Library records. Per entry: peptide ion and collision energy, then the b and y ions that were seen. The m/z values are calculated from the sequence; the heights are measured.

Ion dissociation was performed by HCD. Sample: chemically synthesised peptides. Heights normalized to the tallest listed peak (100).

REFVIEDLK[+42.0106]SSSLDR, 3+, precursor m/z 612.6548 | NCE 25
175.119, 3 = y1+
387.711, 2 = b6++
403.230, 3 = y3+
417.719, 18 = y7++
445.224, 4 = b7++
474.261, 9 = y8++
490.262, 10 = y4+
532.288, 16 = b4+
577.294, 27 = y5+
586.819, 9 = b9++
630.335, 2 = b10++
645.372, 18 = b5+
664.326, 100 = y6+
774.414, 9 = b6+
834.432, 43 = y7+
889.441, 45 = b7+
1002.525, 20 = b8+
1062.543, 3 = y9+

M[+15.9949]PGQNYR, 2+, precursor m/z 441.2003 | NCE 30
175.119, 26 = y1+
245.095, 18 = b2+
338.182, 19 = y2+
367.683, 85 = y6++
452.225, 25 = y3+
580.284, 37 = y4+
637.305, 100 = y5+
734.358, 87 = y6+

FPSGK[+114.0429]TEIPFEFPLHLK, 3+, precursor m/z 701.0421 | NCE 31
147.113, 11 = y1+
245.128, 34 = b2+
260.197, 9 = y2+
304.200, 4 = y5++
332.160, 2 = b3+
377.734, 5 = y6++
397.256, 16 = y3+
431.209, 9 = b7++
487.751, 5 = b8++
510.340, 2 = y4+
515.790, 3 = y8++
536.277, 6 = b9++
564.316, 100 = y9++
607.393, 63 = y5+
609.811, 5 = b10++
620.858, 5 = y10++
631.320, 5 = b5+
674.333, 5 = b11++
732.367, 7 = b6+
754.461, 44 = y6+
861.410, 38 = b7+
883.504, 42 = y7+
885.483, 6 = y14++
921.465, 2 = b15++
928.999, 5 = y15++
974.494, 61 = b8+
977.525, 6 = y16++
978.007, 5 = b16++
1030.572, 37 = y8+
1127.625, 80 = y9+
1347.658, 3 = b11+

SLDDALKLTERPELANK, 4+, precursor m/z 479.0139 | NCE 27
147.113, 2 = y1+
201.123, 7 = b2+
478.762, 1 = y8++
479.266, 7 = b9++
494.959, 5 = y13+++
529.285, 4 = y9++
533.302, 8 = y14+++
571.644, 100 = y15+++
585.828, 8 = y10++
609.339, 13 = y16+++
649.875, 6 = y11++
706.417, 2 = y12++
741.936, 2 = y13++

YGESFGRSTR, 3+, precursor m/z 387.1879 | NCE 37
175.119, 46 = y1+
221.092, 8 = b2+
260.154, 2 = y4++
276.167, 8 = y2+
288.664, 10 = y5++
362.198, 14 = y6++
363.199, 25 = y3+
405.714, 53 = y7++
470.236, 19 = y8++
498.746, 100 = y9++
576.321, 3 = y5+
810.422, 3 = y7+

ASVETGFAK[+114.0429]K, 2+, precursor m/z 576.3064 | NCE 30
147.113, 13 = y1+
159.076, 16 = b2+
258.145, 8 = b3+
383.216, 4 = y6++
387.187, 14 = b4+
389.251, 19 = y2+
447.738, 4 = y7++
460.288, 21 = y3+
497.272, 9 = y8++
540.788, 3 = y9++
607.356, 19 = y4+
664.378, 78 = y5+
765.425, 100 = y6+
894.468, 75 = y7+
993.536, 14 = y8+

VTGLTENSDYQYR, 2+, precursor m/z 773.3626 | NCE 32
175.119, 25 = y1+
201.123, 34 = b2+
258.145, 27 = b3+
338.182, 17 = y2+
371.229, 6 = b4+
466.241, 16 = y3+
472.277, 3 = b5+
588.252, 2 = y9++
601.319, 2 = b6+
629.304, 53 = y4+
723.828, 2 = y12++
744.331, 21 = y5+
831.363, 40 = y6+
945.406, 65 = y7+
1074.449, 53 = y8+
1175.496, 100 = y9+
1288.580, 7 = y10+
1345.602, 36 = y11+
1446.650, 4 = y12+

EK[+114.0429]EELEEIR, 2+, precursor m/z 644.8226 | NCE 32
175.119, 17 = y1+
288.203, 27 = y2+
372.188, 10 = b2+
417.246, 21 = y3+
501.230, 7 = b3+
546.288, 38 = y4+
580.301, 6 = y8++
630.273, 1 = b4+
659.372, 43 = y5+
788.415, 53 = y6+
917.457, 100 = y7+
1159.595, 1 = y8+

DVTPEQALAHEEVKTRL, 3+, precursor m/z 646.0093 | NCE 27
215.103, 28 = b2+
316.150, 15 = b3+
389.251, 1 = y3+
506.283, 3 = y8++
517.346, 2 = y4+
598.343, 3 = y10++
616.414, 2 = y5+
633.862, 6 = y11++
697.891, 9 = y12++
762.412, 9 = y13++
810.939, 100 = y14++
861.463, 34 = y15++
874.499, 2 = y7+
1011.558, 3 = y8+
1082.595, 3 = y9+
1195.679, 1 = y10+